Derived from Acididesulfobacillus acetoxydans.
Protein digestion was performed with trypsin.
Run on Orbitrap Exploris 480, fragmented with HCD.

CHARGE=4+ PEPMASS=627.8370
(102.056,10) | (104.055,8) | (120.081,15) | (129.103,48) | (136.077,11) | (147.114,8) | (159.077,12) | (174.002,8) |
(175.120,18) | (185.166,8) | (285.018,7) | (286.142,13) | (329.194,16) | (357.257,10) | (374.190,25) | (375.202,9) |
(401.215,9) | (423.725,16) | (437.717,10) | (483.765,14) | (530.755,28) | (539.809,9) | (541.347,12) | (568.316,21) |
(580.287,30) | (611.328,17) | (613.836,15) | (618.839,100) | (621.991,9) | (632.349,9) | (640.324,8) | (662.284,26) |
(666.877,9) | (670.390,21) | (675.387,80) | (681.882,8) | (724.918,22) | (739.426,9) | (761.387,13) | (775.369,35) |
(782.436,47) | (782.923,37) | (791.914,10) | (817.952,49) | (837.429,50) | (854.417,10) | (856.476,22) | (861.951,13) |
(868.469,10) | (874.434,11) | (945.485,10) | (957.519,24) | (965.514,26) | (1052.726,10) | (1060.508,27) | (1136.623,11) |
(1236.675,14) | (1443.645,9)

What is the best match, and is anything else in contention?
1. M[+15.9949]QEKEIVADVLTGLKGSLGNYAR (very high)

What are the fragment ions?
E immonium 102.056; M immonium 104.055; Y immonium 136.077; internal TG 159.077; y1 175.120; internal VAD 286.142; b7²⁺ 437.717; b9²⁺ 530.755; y10²⁺ 539.809; y11²⁺ 568.316; y5 580.287; y12²⁺ 618.839; b5 662.284; y13-NH3²⁺ 666.877; y13²⁺ 675.387; y14²⁺ 724.918; b6 775.369; y15²⁺ 782.436; y16²⁺ 817.952; y8 837.429; b7 874.434; b8 945.485; y9 965.514; b9 1060.508; y12 1236.675